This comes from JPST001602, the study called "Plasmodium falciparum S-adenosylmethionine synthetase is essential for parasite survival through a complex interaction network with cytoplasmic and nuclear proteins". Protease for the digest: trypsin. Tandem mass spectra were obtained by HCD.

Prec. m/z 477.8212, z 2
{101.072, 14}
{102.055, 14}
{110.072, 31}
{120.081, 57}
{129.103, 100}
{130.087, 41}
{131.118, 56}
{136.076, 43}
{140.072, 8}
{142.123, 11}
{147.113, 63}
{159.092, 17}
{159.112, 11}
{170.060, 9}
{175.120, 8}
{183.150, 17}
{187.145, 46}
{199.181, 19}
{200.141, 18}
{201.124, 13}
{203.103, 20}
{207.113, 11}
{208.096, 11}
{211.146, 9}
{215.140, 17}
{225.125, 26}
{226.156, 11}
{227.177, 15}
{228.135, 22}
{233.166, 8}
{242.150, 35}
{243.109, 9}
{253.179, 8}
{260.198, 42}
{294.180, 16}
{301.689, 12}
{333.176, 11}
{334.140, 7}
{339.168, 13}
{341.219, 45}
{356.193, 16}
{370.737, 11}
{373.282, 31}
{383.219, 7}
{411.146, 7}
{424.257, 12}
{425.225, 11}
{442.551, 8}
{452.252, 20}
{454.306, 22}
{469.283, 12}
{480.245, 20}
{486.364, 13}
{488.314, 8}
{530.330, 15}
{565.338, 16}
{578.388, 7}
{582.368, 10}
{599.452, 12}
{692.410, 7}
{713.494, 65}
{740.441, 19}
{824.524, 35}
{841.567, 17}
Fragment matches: 147.113 [y1 +K], 260.198 [y2 +I], 373.282 [y3 +L], 486.364 [y4 +L], 599.452 [y5 +L], 713.494 [y6 +N], 841.567 [y7 +Q], 242.150 [b2 +LQ], 356.193 [b3 +N], 469.283 [b4 +L], 582.368 [b5 +L], 129.103 [y1-H2O], 130.087 [y1-NH3], 824.524 [y7-NH3], 225.125 [b2-NH3], 339.168 [b3-NH3], 452.252 [b4-NH3], 565.338 [b5-NH3], 341.219 [NLL internal], 454.306 [NLLL internal], 101.072 [Q immonium]
Peptide call: LQNLLLIK
Chance of being right: 80%
Alternatives: IQNLIIIK (confidence 15%)
Mass alone cannot separate the I and L versions.
Neutral mass: 953.628 Da